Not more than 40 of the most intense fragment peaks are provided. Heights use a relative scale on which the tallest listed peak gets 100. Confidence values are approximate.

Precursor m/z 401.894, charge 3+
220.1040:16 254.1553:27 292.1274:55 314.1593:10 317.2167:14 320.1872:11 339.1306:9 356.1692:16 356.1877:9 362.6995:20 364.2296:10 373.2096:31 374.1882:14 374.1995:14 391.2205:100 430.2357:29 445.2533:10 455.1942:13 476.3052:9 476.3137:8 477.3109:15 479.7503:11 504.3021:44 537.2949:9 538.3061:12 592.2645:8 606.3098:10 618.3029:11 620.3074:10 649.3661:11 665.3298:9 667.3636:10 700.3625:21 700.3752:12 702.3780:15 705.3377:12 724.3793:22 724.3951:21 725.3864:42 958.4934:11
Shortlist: {"RPHIYGYAVK": 0.99}
PTMs: none | Elemental formula: C57H86N16O13 | Theoretical neutral mass: 1202.6560 Da | Intensity explained: 53% | Bonds covered: 6 of 9 | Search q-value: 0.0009 | Observed mass: 1202.660 Da
Fragment ions: 292.1274 is int GYA; 317.2167 is y3+; 362.6995 is b6++; 373.2096 is b3-H2O+; 374.1882 is b3-NH3+; 391.2205 is b3+; 455.1942 is int YGYA; 476.3052 is a4+; 479.7503 is b8++; 504.3021 is b4+; 537.2949 is y5+; 649.3661 is b5-H2O+; 667.3636 is b5+; 700.3625 is y6+; 724.3951 is b6+; 958.4934 is b8+

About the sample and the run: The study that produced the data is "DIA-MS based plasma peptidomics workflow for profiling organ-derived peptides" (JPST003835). organism=Mus musculus. Sample details: material: kidney; extract: endogenous peptide extract. The peptides were analyzed without enzymatic digestion. Instrument = timsTOF HT.